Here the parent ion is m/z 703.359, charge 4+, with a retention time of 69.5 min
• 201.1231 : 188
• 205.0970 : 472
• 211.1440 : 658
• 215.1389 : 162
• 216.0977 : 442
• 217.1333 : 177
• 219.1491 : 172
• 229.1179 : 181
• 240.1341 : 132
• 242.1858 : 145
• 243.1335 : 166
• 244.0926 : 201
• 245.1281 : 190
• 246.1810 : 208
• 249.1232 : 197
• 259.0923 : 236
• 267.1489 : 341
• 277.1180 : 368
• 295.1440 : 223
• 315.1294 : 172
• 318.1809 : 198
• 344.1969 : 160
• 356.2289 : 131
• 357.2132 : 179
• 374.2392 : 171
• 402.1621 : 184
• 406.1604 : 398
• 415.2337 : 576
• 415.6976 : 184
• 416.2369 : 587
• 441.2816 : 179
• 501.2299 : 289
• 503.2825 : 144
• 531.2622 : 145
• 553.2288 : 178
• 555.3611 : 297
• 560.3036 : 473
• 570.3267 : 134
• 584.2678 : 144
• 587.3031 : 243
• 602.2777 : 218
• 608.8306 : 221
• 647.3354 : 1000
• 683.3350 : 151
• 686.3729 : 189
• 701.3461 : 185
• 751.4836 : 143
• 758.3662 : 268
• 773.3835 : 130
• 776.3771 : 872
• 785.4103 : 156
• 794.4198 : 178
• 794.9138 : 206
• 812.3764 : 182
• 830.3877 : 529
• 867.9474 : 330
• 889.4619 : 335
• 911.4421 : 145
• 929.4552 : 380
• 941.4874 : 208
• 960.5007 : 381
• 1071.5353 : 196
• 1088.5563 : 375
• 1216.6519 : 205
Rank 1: [+57.0215]-DAKETVEVFFEEIKQALESGEQVK
Estimated probability: 0.55
Runners-up: DAK[+57.0215]ETVEVFFEEIKQALESGEQVK, 0.10; other, 0.35
The site of the modification is ambiguous.
Measured neutral mass: 2809.407 Da
Peak assignments (top candidate):
• 201.1231 : 188 [internal-TV]
• 205.0970 : 472 [?]
• 211.1440 : 658 [?]
• 215.1389 : 162 [internal-EI-CO]
• 216.0977 : 442 [a2]
• 217.1333 : 177 [?]
• 219.1491 : 172 [?]
• 229.1179 : 181 [internal-VE]
• 240.1341 : 132 [?]
• 242.1858 : 145 [internal-IK]
• 243.1335 : 166 [internal-EI]
• 244.0926 : 201 [b2]
• 245.1281 : 190 [?]
• 246.1810 : 208 [y2]
• 249.1232 : 197 [internal-FE-CO]
• 259.0923 : 236 [internal-EE]
• 267.1489 : 341 [internal-FF-CO]
• 277.1180 : 368 [internal-FE]
• 295.1440 : 223 [internal-FF]
• 315.1294 : 172 [internal-GEQ]
• 318.1809 : 198 [?]
• 344.1969 : 160 [?]
• 356.2289 : 131 [y3-H2O]
• 357.2132 : 179 [y3-NH3]
• 374.2392 : 171 [y3]
• 402.1621 : 184 [internal-SGEQ]
• 406.1604 : 398 [internal-FEE]
• 415.2337 : 576 [?]
• 415.6976 : 184 [b7 2+]
• 416.2369 : 587 [?]
• 441.2816 : 179 [internal-IKQA]
• 501.2299 : 289 [b4]
• 503.2825 : 144 [y4]
• 531.2622 : 145 [?]
• 553.2288 : 178 [internal-FFEE]
• 555.3611 : 297 [?]
• 560.3036 : 473 [y5]
• 570.3267 : 134 [?]
• 584.2678 : 144 [b5-H2O]
• 587.3031 : 243 [?]
• 602.2777 : 218 [b5]
• 608.8306 : 221 [y11 2+]
• 647.3354 : 1000 [y6]
• 683.3350 : 151 [b6-H2O]
• 686.3729 : 189 [?]
• 701.3461 : 185 [b6]
• 751.4836 : 143 [?]
• 758.3662 : 268 [y7-H2O]
• 773.3835 : 130 [?]
• 776.3771 : 872 [y7]
• 785.4103 : 156 [y14-H2O 2+]
• 794.4198 : 178 [y14 2+]
• 794.9138 : 206 [?]
• 812.3764 : 182 [b7-H2O]
• 830.3877 : 529 [b7]
• 867.9474 : 330 [y15 2+]
• 889.4619 : 335 [y8]
• 911.4421 : 145 [b8-H2O]
• 929.4552 : 380 [b8]
• 941.4874 : 208 [y16 2+]
• 960.5007 : 381 [y9]
• 1071.5353 : 196 [y10-NH3]
• 1088.5563 : 375 [y10]
• 1216.6519 : 205 [y11]

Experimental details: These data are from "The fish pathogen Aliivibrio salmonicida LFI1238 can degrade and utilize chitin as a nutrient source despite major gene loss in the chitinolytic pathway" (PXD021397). The sample is from Aliivibrio salmonicida LFI1238. Conditions of this sample: strain: LFI1238; medium: minimal medium with 1% beta-chitin as sole carbon source; time: mid-exponential phase. The protease used was trypsin. Acquisition: HCD on Q Exactive.